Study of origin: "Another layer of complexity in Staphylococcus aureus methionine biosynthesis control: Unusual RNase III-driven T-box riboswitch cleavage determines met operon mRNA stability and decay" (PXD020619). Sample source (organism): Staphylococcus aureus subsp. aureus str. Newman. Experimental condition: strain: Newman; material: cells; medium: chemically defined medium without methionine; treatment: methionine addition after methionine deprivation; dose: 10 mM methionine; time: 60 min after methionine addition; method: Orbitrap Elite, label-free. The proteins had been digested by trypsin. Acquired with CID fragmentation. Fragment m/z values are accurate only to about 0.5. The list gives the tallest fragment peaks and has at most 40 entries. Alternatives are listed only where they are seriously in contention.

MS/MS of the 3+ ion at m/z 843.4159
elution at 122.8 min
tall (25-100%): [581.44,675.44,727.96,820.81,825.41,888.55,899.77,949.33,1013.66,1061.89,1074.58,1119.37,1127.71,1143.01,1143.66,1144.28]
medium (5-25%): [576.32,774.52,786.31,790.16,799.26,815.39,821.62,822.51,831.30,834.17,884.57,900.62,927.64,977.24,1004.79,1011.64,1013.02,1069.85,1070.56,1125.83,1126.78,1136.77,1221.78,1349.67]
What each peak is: y4 at 576.32; y5 at 675.44; y6 at 774.52; y7 at 888.55; y8 at 1074.58; y9 at 1221.78; y11 at 1349.67; y17^2+ at 1061.89; y18^2+ at 1119.37; b12^2+ at 727.96; b13^2+ at 820.81; b15^2+ at 927.64; b16^2+ at 977.24
Hits:
1) YQN[Deamidated]KRPDYIGAFWNVVNWEK (likely, 70%)
2) YQNKR[Deamidated]PDYIGAFWNVVNWEK (unlikely, 10%)
The peaks do not settle the modification site.
Observed mass: 2527.226 Da